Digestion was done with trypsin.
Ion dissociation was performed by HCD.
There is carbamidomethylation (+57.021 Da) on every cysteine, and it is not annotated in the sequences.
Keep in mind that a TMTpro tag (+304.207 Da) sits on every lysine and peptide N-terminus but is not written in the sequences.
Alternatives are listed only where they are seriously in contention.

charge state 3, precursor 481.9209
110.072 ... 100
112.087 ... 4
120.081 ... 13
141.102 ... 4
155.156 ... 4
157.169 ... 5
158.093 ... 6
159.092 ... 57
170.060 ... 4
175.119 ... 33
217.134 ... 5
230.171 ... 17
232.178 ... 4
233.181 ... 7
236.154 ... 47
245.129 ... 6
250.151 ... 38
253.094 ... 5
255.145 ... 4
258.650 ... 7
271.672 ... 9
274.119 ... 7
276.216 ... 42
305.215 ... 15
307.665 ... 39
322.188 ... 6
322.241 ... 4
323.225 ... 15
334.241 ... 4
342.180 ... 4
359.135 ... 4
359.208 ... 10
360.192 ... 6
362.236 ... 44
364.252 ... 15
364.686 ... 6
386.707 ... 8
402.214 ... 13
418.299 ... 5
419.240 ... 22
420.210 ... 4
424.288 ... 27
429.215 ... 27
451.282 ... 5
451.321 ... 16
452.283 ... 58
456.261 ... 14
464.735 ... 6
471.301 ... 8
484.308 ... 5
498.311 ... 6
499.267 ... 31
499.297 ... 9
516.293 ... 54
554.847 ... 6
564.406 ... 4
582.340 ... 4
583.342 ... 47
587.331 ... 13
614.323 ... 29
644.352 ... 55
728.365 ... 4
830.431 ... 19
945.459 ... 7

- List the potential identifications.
  GHDWGAPPFR (confident)

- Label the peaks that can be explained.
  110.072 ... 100 [Imm-H]
112.087 ... 4 [Imm-R-NH3]
120.081 ... 13 [Imm-F]
141.102 ... 4 [unknown]
155.156 ... 4 [unknown]
157.169 ... 5 [unknown]
158.093 ... 6 [y1-NH3]
159.092 ... 57 [Imm-W]
170.060 ... 4 [unknown]
175.119 ... 33 [y1]
217.134 ... 5 [internal-PF-CO]
230.171 ... 17 [unknown]
232.178 ... 4 [unknown]
233.181 ... 7 [unknown]
236.154 ... 47 [unknown]
245.129 ... 6 [internal-PF]
250.151 ... 38 [b2(2+)]
253.094 ... 5 [internal-HD]
255.145 ... 4 [unknown]
258.650 ... 7 [y4(2+)]
271.672 ... 9 [unknown]
274.119 ... 7 [unknown]
276.216 ... 42 [unknown]
305.215 ... 15 [cleaved tag]
307.665 ... 39 [b3(2+)]
322.188 ... 6 [y2]
322.241 ... 4 [unknown]
323.225 ... 15 [unknown]
334.241 ... 4 [a1]
342.180 ... 4 [internal-PPF]
359.135 ... 4 [internal-DWG]
359.208 ... 10 [unknown]
360.192 ... 6 [unknown]
362.236 ... 44 [b1]
364.252 ... 15 [unknown]
364.686 ... 6 [unknown]
386.707 ... 8 [unknown]
402.214 ... 13 [y3-NH3]
418.299 ... 5 [unknown]
419.240 ... 22 [y3]
420.210 ... 4 [b5-H2O(2+)]
424.288 ... 27 [unknown]
429.215 ... 27 [b5(2+)]
451.282 ... 5 [unknown]
451.321 ... 16 [unknown]
452.283 ... 58 [unknown]
456.261 ... 14 [unknown]
464.735 ... 6 [b6(2+)]
471.301 ... 8 [a2]
484.308 ... 5 [unknown]
498.311 ... 6 [unknown]
499.267 ... 31 [y4-NH3]
499.297 ... 9 [b2]
516.293 ... 54 [y4]
554.847 ... 6 [unknown]
564.406 ... 4 [unknown]
582.340 ... 4 [unknown]
583.342 ... 47 [unknown]
587.331 ... 13 [y5]
614.323 ... 29 [b3]
644.352 ... 55 [y6]
728.365 ... 4 [unknown]
830.431 ... 19 [y7]
945.459 ... 7 [y8]

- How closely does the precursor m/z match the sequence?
  The error is +2.0 ppm relative to the theoretical m/z of 481.9199.

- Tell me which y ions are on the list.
  y1, y2, y3, y4, y5, y6, y7 and y8.

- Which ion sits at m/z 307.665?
  The signal at m/z 307.665 is annotated b3(2+): the first 3 residues (GHD), charge 2+.